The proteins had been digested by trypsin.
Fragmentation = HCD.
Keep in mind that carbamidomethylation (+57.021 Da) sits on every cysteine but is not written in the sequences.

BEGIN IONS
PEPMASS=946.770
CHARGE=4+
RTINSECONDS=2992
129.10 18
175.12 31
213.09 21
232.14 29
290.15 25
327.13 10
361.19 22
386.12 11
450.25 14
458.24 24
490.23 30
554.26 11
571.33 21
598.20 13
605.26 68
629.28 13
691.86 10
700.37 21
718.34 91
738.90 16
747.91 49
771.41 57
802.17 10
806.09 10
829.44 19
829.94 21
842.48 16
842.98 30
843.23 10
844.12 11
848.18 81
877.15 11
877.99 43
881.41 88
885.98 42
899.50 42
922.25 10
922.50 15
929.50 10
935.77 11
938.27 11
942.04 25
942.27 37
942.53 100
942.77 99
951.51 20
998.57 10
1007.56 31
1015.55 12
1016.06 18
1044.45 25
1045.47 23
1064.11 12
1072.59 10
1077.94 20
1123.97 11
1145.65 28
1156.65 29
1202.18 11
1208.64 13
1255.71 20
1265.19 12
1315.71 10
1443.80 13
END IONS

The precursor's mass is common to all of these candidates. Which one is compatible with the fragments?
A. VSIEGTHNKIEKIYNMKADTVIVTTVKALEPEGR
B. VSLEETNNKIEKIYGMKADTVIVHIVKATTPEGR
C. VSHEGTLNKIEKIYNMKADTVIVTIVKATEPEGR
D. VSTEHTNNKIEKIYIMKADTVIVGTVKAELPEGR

D (VSTEHTNNKIEKIYIMKADTVIVGTVKAELPEGR).

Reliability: 99%
What each peak is: y1 at 175.12, y2 at 232.14, y3 at 361.19, y8(2+) at 450.25, y4 at 458.24, b5 at 554.26, y5 at 571.33, y6 at 700.37, b13-H2O(2+) at 738.90, b13(2+) at 747.91, y7 at 771.41, b21(3+) at 806.09, b14(2+) at 829.44, b14(2+) 13C at 829.94, y16(2+) at 842.48, y16(2+) 13C at 842.98, y17(2+) at 877.99, b15(2+) at 885.98, y8 at 899.50, b25(3+) at 929.50, y18(2+) at 942.04, prec-H2O(4+) at 942.27, prec-NH3(4+) at 942.53, prec-NH3(4+) 13C at 942.77, b16(2+) at 951.51, y9 at 998.57, y19(2+) at 1007.56, b17(2+) at 1015.55, b17(2+) 13C at 1016.06, y20(2+) at 1064.11, y21(2+) at 1145.65, y11 at 1156.65, y22(2+) at 1202.18, b21(2+) at 1208.64, y12 at 1255.71, b22(2+) at 1265.19